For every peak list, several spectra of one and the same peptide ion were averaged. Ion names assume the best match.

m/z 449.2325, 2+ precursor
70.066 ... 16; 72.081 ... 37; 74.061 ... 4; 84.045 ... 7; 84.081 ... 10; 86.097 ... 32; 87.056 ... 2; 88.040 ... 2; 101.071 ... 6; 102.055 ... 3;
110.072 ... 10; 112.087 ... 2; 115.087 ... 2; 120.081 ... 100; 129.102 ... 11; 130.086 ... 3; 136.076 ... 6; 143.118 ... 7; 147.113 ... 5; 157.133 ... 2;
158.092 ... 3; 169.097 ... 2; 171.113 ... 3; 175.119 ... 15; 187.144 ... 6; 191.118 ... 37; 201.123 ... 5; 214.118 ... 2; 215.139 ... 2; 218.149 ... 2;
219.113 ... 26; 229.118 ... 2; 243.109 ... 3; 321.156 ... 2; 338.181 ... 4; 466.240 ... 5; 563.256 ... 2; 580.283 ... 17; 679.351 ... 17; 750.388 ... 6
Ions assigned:
175.12: y1
338.18: y2
466.24: y3
580.28: y4
679.35: y5
750.39: y6
219.11: b2
158.09: y1-NH3
321.16: y2-NH3
563.26: y4-NH3
191.12: a2
143.12: internal AV-CO
171.11: internal AV
214.12: internal VN
243.11: internal NQ
72.08: immonium V
84.05: immonium Q-NH3
87.06: immonium N
101.07: immonium Q
112.09: immonium R-NH3
120.08: immonium F
136.08: immonium Y
Peptide call: FAVNQYR - almost certain
Modified residues: none | Matched intensity: 72% | Backbone bonds with an ion: 6 of 6

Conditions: Origin (species): Escherichia coli. How were the ions fragmented? By HCD.